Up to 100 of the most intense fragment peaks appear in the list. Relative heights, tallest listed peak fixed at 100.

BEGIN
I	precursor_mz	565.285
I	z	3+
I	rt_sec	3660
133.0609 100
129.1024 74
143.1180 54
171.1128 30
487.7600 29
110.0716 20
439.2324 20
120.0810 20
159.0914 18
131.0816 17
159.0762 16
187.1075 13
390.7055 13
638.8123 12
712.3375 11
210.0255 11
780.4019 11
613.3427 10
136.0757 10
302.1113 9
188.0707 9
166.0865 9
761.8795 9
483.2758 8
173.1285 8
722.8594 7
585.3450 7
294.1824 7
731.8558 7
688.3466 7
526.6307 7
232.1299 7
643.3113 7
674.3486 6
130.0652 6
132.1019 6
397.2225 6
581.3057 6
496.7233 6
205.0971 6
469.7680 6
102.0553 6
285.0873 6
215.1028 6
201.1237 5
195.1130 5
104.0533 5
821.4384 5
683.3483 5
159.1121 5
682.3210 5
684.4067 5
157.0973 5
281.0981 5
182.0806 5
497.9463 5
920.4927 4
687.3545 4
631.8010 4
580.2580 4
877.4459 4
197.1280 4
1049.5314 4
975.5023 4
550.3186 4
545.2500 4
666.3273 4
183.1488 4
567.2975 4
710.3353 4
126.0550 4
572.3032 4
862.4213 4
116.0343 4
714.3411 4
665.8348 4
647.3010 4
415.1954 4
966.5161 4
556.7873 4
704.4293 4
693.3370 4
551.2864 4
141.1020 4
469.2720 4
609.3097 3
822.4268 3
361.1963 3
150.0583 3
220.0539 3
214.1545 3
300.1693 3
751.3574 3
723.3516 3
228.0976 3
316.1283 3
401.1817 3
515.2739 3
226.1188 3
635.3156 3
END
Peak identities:
  116.0343 y1-NH3
  131.0816 a2
  133.0609 y1
  159.0762 b2
  159.0914 Imm-W
  215.1028 y2-NH3
  228.0976 b3-H2O
  232.1299 y2
  401.1817 int. WDV
  415.1954 int. IWD
  515.2739 y9-H2O²⁺
  581.3057 b11²⁺
  638.8123 b12²⁺
  647.3010 b7
  687.3545 y12-H2O²⁺
  688.3466 b13²⁺
  722.8594 b14-H2O²⁺
  723.3516 b14-NH3²⁺
  731.8558 b14²⁺
  862.4213 b9
  975.5023 b10
Best hit: SASGDKTSKIWDVSVN
Reliability: high
Molecular formula: C72H116N20O27
Monoisotopic mass: 1692.8319 Da
Species: Homo sapiens
Measured neutral mass: 1692.833 Da
Cleavage: one end was not made by the enzyme
Residues whose order the peaks leave open: S1-A2, S3-T7, S8-K9

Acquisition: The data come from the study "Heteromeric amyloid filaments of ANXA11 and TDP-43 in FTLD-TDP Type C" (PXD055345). Sample source (organism): Homo sapiens. Protease for the digest: chymotrypsin. Instrument: Q Exactive Plus (fragmentation by HCD).